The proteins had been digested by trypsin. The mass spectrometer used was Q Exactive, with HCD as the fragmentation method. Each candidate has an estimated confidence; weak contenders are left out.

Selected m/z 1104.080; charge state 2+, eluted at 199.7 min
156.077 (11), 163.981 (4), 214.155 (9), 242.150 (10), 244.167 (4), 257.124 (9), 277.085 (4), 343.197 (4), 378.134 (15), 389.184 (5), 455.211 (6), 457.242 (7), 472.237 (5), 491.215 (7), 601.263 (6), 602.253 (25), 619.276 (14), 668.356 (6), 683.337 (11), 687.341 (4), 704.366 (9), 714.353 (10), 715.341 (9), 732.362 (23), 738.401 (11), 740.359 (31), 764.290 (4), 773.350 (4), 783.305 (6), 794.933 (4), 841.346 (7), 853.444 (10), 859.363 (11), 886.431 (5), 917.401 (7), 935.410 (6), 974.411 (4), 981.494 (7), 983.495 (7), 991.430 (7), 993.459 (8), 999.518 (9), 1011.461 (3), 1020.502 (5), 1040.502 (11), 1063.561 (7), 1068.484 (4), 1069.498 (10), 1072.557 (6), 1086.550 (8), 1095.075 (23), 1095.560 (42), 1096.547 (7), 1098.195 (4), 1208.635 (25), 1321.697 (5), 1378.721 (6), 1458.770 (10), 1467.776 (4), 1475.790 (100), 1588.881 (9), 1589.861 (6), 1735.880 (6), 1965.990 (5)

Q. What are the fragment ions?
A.
y1 +H: 156.077
y2 +T: 257.124
y4 +SL: 457.242
y6 +PE: 683.337
y7 +G: 740.359
y8 +L: 853.444
y9 +Q: 981.494
y10 +N: 1095.560
y11 +L: 1208.635
y12 +I: 1321.697
y13 +G: 1378.721
y14 +P: 1475.790
y14++: 738.401
y15 +L: 1588.881
y15++: 794.933
y16 +M[Oxidation]: 1735.880
y18 +TE: 1965.990
y18++: 983.495
b2 +QI: 242.150
b3 +T: 343.197
b4 +E: 472.237
b5 +M[Oxidation]: 619.276
b6 +L: 732.362
b8 +PG: 886.431
b9 +I: 999.518
b13: 1467.776
y14-NH3: 1458.770
b4-NH3: 455.211
b5-H2O: 601.263
b5-NH3: 602.253
b6-H2O: 714.353
b6-NH3: 715.341
a2: 214.155
a6: 704.366
p-H2O++: 1095.075
int. EM[Oxidation]: 277.085
int. TEM[Oxidation]: 378.134
int. ITEM[Oxidation]: 491.215

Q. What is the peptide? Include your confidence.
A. QITEM[Oxidation]LPGILNQLGPESLTH (almost certain)

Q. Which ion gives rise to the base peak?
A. m/z: 1475.790 | Ion: y14 | Description: the last 14 residues (PGILNQLGPESLTH), charge 1+

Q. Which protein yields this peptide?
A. Transcription factor BTF3 homolog (icd-1, Q18885), residues 100 to 119.

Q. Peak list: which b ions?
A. b2, b3, b4, b5, b6, b8, b9 and b13.